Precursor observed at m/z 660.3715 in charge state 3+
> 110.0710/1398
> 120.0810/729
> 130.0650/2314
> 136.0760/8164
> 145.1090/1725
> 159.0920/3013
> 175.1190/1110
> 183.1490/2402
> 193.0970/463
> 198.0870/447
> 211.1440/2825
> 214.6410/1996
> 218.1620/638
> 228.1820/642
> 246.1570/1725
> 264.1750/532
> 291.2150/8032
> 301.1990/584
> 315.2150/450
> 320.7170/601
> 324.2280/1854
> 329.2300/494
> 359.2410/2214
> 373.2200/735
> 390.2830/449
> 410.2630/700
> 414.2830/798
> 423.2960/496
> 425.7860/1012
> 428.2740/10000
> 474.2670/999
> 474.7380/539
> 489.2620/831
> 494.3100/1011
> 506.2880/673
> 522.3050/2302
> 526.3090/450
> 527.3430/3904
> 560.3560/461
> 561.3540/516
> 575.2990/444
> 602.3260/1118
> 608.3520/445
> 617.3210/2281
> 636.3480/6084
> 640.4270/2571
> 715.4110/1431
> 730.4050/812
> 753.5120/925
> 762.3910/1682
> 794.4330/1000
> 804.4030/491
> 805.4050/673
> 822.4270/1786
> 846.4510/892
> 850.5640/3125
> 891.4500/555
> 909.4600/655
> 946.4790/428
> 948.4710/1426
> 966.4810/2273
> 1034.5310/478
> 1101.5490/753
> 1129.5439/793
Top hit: (+144.10)-TIYNWSGYPLLVHK(+144.10) [near certain, 99%]
Formula: C90[13C]6H143N21[15N]2O22
Monoisotopic mass: 1978.0920 Da
Mass error: +0.3 ppm
Matched intensity: 77%
Backbone bonds with an ion: 13 of 13
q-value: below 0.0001
From protein: Phospholipase B-like 1 (Plbd1, Q8VCI0)
Position in protein: 409-422
Taxon: Mus musculus
Neutral mass: 1978.093 Da
Explained peaks: H immonium at 110.0710, Y immonium at 136.0760, tag ion at 145.1090, W immonium at 159.0920, internal PL-CO at 183.1490, internal PL at 211.1440, y2++ at 214.6410, a1 at 218.1620, b1 at 246.1570, y3++ at 264.1750, y1 at 291.2150, y4++ at 320.7170, internal PLL at 324.2280, b2 at 359.2410, y2-H2O at 410.2630, internal PLLV at 423.2960, y6++ at 425.7860, y2 at 428.2740, a3 at 494.3100, b3 at 522.3050, y3 at 527.3430, internal PLLVH at 560.3560, a4 at 608.3520, b4 at 636.3480, y4 at 640.4270, y5 at 753.5120, a5 at 794.4330, b5-NH3 at 805.4050, b5 at 822.4270, y6 at 850.5640, b6-H2O at 891.4500, b6 at 909.4600, b7-H2O at 948.4710, b7 at 966.4810, a8 at 1101.5490, b8 at 1129.5439

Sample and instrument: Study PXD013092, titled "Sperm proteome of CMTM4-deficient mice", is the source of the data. Sample species: Mus musculus. Conditions of this sample: material: sperm; itraq mix: Cmtm4 knockout and wild type. The protease here was trypsin. Mass spectrometer: Q Exactive.